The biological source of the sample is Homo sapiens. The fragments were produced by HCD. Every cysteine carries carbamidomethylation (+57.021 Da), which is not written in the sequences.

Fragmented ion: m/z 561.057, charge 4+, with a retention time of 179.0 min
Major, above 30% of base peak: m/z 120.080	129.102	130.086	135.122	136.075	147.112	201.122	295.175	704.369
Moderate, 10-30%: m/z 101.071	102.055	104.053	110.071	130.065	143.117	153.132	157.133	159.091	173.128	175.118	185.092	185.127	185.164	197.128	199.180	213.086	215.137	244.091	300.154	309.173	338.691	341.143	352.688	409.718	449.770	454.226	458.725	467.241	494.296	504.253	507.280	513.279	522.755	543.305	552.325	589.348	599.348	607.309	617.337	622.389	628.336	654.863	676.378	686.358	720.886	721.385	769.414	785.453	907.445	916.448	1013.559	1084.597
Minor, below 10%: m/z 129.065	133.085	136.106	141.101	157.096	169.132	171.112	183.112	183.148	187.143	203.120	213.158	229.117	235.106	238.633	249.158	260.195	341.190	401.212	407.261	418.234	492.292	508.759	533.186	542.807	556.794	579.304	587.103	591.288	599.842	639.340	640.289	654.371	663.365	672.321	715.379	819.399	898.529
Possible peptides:
  PSRYISPDQLADLYKSFIK (probable)
Modifications: none | Matched intensity: 65% | Protein match: Alpha-enolase (ENO1, P06733) | Position in protein: 267-285 | Neutral mass: 2240.199 Da
Explained peaks: 120.08: imm(F) | 129.10: y1-H2O | 136.08: imm(Y) | 704.37: b6 | 147.11: y1 | 130.09: y1-NH3 | 201.12: int(IS) | 617.34: b5 | 513.28: y13+++ | 686.36: b6-H2O | 101.07: imm(Q) | 785.45: y6 | 213.09: int(PD) | 454.23: int(PDQL) | 341.14: int(PDQ) | 352.69: b6++ | 769.41: y13++ | 494.30: y4 | 244.09: int(DQ) | 622.39: y5 | 522.76: b9++ | 458.73: b8++ | 504.25: b4 | 1013.56: y8 | 1084.60: y9 | 916.45: b8 | 173.13: int(IS-CO) | 157.13: int(LA-CO) | 654.86: y11-NH3++ | 721.39: y12++ M+1 | 185.09: b2 | 309.17: b5++ | 599.35: y10++ | 300.15: int(LAD) | 185.13: int(LA) | 720.89: y12++ | 507.28: y8++ | 449.77: y7++ | 543.31: y9++ M+1 | 676.38: a6 | 672.32: b12++ | 157.10: a2 | 341.19: b3 | 542.81: y9++ | 579.30: b10++ | 260.20: y2 | 556.79: precursor-NH3++++ | 235.11: int(SF) | 407.26: y3 | 715.38: y18+++ | 654.37: y11-H2O++ | 229.12: int(DL) | 183.11: int(IS-H2O) | 898.53: y7 | 663.37: y11++ | 640.29: int(PDQLAD) | 401.21: b7++